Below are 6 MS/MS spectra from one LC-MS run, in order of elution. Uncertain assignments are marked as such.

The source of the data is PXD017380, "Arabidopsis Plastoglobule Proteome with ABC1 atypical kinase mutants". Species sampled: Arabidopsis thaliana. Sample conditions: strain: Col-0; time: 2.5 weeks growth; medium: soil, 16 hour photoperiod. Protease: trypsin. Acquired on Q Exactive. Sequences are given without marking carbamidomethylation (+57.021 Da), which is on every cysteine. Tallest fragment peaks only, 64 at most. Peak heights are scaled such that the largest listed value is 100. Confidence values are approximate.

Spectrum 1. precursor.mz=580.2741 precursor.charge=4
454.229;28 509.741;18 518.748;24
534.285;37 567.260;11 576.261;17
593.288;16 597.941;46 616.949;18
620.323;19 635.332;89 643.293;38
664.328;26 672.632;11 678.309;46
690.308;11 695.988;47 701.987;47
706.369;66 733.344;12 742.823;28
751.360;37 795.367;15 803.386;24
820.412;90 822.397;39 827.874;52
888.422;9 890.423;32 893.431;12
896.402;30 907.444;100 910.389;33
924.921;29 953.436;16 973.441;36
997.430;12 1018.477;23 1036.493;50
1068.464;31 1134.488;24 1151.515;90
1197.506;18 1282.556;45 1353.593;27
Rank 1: no peptide assigned

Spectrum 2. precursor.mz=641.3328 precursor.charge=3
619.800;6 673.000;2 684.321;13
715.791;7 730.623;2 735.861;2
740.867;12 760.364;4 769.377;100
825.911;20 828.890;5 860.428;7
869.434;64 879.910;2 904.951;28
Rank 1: ALSLGDSVCGMAAVRISSK (confidence 60%); something else (confidence 40%)
Fragment ions:
b15-H2O++	735.861
y14++	740.867
y15-H2O++	760.364
y15++	769.377
y16++	825.911
y17-H2O++	860.428
y17++	869.434

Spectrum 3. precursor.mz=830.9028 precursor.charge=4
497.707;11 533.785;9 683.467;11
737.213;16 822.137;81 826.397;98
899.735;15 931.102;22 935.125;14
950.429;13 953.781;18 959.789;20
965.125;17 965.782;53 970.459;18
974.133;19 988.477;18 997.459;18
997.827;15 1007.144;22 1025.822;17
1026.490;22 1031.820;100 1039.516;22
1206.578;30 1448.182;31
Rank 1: unassigned

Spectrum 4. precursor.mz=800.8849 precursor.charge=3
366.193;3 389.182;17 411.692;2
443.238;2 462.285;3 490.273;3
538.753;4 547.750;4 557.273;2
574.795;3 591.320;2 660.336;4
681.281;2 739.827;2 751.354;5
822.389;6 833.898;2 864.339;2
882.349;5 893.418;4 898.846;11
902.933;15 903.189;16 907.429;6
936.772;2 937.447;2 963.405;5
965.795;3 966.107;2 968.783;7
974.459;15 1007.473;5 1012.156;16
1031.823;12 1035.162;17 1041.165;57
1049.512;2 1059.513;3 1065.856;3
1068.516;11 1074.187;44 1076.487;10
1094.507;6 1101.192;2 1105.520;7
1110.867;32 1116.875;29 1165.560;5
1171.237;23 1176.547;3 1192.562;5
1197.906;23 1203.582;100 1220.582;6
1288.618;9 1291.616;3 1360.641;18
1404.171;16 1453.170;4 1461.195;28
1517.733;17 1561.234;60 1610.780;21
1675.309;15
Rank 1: unidentified

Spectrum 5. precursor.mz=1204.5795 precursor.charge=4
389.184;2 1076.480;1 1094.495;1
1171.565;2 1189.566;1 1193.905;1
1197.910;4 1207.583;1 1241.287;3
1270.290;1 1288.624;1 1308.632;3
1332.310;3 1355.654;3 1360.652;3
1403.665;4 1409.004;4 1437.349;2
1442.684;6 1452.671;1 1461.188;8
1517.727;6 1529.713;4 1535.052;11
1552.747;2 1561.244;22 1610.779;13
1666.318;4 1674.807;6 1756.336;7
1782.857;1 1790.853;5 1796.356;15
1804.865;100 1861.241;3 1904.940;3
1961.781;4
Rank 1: no reliable match

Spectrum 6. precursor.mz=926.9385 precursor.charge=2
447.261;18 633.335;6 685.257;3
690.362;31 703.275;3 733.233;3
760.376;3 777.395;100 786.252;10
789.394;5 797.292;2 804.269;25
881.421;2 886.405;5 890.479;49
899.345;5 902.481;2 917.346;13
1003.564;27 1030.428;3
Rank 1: not identified